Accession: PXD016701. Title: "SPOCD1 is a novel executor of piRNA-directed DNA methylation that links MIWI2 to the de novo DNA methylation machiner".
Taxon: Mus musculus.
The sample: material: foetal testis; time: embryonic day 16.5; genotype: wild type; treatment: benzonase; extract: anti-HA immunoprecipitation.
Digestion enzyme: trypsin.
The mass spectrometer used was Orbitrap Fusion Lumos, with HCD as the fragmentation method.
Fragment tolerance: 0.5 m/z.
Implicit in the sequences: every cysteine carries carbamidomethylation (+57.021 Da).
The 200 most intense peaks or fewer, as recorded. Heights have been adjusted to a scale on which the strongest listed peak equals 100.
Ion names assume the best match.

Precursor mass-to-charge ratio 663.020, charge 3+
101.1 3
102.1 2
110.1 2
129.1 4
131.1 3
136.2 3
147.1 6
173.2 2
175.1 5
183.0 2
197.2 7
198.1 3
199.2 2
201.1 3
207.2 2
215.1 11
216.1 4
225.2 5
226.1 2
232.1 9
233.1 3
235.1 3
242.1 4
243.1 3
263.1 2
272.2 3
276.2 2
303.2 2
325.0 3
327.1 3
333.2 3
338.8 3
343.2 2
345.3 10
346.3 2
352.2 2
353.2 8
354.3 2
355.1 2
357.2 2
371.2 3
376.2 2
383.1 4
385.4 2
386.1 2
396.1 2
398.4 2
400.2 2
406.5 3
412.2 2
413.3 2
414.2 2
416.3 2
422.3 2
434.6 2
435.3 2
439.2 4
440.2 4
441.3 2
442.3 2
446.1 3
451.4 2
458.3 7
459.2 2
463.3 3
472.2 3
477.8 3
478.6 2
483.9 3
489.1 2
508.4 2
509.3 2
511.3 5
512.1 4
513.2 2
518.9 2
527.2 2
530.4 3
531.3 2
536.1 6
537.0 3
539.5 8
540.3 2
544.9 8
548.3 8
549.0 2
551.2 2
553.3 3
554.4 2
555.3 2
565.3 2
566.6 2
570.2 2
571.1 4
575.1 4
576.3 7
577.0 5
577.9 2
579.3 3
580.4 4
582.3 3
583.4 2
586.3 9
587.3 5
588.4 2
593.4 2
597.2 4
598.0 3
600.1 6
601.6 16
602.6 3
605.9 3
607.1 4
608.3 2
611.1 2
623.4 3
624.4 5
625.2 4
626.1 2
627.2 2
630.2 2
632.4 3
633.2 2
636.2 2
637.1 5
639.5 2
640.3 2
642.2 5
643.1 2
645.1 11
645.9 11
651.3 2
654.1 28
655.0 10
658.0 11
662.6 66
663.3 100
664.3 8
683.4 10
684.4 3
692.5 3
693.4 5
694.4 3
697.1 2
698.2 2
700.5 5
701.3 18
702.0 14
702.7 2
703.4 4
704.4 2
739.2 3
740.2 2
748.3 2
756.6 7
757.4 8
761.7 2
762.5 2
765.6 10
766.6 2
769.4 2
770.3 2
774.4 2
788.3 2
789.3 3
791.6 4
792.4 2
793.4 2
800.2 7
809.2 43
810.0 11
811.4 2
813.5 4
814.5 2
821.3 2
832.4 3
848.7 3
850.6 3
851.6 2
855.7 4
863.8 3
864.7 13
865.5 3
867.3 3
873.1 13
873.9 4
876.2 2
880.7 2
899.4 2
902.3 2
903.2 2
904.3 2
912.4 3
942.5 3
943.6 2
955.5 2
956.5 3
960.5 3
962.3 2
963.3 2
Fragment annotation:
175.1: y1
215.1: a2
225.2: b2-H2O
333.2: y3
353.2: b3-H2O
354.3: b3-H2O M+1
371.2: b3
458.3: b4
459.2: b4 M+1
544.9: y9²⁺
575.1: y5
586.3: b5
587.3: b5 M+1
601.6: y10²⁺
658.0: y11²⁺
701.3: y12²⁺
703.4: y6
704.4: y6 M+1
765.6: y13²⁺
809.2: y14²⁺
832.4: y7
873.1: y15²⁺
960.5: y8
Best match: ELQSQSLLQQEKELSAR, 99%
Modifications: none
Calculated monoisotopic mass: 1986.0382 Da
Explained intensity: 20%
Taxon: Mus musculus
Order taken from the database: E1-L2, E13-L14, S15-A16